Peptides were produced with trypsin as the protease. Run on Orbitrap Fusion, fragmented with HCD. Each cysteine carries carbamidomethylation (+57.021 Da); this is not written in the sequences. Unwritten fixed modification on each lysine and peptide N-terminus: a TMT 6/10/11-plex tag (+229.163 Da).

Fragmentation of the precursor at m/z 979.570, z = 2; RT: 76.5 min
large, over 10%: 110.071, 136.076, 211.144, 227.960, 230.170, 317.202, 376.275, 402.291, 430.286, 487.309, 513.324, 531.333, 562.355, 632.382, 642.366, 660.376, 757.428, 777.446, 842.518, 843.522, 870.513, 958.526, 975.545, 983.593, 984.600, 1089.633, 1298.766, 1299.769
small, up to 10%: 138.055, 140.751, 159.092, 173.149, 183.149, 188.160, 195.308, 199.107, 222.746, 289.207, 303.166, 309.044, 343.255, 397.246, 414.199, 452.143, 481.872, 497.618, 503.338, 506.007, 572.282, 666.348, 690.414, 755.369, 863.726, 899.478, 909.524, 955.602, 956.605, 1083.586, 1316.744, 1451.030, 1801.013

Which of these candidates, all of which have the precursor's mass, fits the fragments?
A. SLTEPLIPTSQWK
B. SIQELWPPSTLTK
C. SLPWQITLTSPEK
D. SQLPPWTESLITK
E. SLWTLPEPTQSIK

Answer: A

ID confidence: very strong, 99%
Ion assignments: 159.092 (imm. W); 183.149 (internal PL-CO); 199.107 (internal PT); 211.144 (internal PL); 230.170 (tag ion); 289.207 (a1); 317.202 (b1); 376.275 (y1); 402.291 (a2); 414.199 (internal PTSQ); 430.286 (b2); 503.338 (a3); 513.324 (b3-H2O); 531.333 (b3); 562.355 (y2); 632.382 (a4); 642.366 (b4-H2O); 660.376 (b4); 690.414 (y3); 757.428 (b5); 777.446 (y4); 842.518 (a6); 870.513 (b6); 955.602 (a7); 956.605 (a7 13C); 958.526 (y6-NH3); 975.545 (y6); 983.593 (b7); 984.600 (b7 13C); 1298.766 (y9)